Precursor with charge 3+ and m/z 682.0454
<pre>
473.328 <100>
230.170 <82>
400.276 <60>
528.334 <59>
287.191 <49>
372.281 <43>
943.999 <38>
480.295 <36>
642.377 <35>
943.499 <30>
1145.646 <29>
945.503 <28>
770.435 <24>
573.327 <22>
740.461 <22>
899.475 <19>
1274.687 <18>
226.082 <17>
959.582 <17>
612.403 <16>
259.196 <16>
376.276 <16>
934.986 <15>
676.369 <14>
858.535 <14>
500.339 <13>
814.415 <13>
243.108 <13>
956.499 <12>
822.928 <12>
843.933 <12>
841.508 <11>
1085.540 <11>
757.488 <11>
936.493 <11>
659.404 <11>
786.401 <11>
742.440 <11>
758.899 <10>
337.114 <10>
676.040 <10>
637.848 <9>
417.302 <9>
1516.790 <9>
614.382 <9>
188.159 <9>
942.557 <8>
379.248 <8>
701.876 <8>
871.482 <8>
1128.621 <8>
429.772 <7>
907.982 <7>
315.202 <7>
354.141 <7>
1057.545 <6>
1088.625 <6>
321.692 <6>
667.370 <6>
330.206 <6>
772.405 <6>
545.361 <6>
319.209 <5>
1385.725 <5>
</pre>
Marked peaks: 376.276: y1 +K(tmt), 473.328: y2 +P, 757.488: y5 +GAR, 379.248: y5²⁺, 858.535: y6 +T, 429.772: y6²⁺, 959.582: y7 +T, 480.295: y7²⁺, 1088.625: y8 +E, 1145.646: y9 +G, 573.327: y9²⁺, 1274.687: y10 +E, 637.848: y10²⁺, 701.876: y11²⁺ +Q, 1516.790: y12 +N, 758.899: y12²⁺, 822.928: y13²⁺ +Q, 287.191: b1 +(tmt)-G, 400.276: b2 +I, 528.334: b3 +Q, 642.377: b4 +N, 770.435: b5 +Q, 899.475: b6 +E, 956.499: b7 +G, 1085.540: b8 +E, 786.401: b13²⁺, 612.403: y3-NH3, 740.461: y5-NH3, 841.508: y6-NH3, 942.557: y7-NH3, 1128.621: y9-NH3, 1385.725: y11-NH3, 814.415: y13-NH3²⁺, 259.196: a1, 372.281: a2, 500.339: a3, 614.382: a4, 742.440: a5, 871.482: a6, 1057.545: a8, 676.040: p-H2O³⁺, 676.369: p-NH3³⁺, 243.108: int(QN), 230.170: cleaved tag
Peptide: (tmt)-GIQNQEGETTGARPK(tmt) (99%)
Modified residues: a TMT 6/10/11-plex tag on the N-terminus and a TMT 6/10/11-plex tag on K15 | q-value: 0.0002 | Protein's organism: Rattus norvegicus | Stretches of unproven order: G11-R13

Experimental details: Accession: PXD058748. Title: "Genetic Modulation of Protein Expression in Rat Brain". Sample source (organism): Rattus norvegicus. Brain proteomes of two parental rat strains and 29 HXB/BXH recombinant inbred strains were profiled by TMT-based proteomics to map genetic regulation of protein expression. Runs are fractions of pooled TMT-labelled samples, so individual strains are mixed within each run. Conditions of this sample: material: whole brain. Proteins were cut into peptides with trypsin. Instrument used: Orbitrap Fusion. Fragmentation used: HCD.